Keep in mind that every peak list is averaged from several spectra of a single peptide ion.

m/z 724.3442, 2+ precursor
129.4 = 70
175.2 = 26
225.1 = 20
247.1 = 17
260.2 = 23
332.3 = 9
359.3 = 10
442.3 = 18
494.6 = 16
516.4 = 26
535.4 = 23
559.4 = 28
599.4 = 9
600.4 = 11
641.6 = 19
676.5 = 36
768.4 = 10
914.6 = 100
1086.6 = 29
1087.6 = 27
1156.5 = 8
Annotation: 260.2 [y2 +LK], 914.6 [y8], 1086.6 [y10 +GD], 559.4 [b10^2], 129.4 [y1-H2O], 442.3 [y4-H2O], 1156.5 [y11-NH3], 516.4 [b5-H2O], 247.1 [a2]
Putative IDs:
1. HHSGDPEIDEALK 85%
Molecular formula: C61H94N18O23 | Monoisotopic mass: 1446.6739 Da | Share of listed intensity explained: 60% | Bond coverage: 4 of 12

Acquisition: Origin (species): Zea mays. Fragmentation: HCD. Fragment tolerance: 0.5 m/z.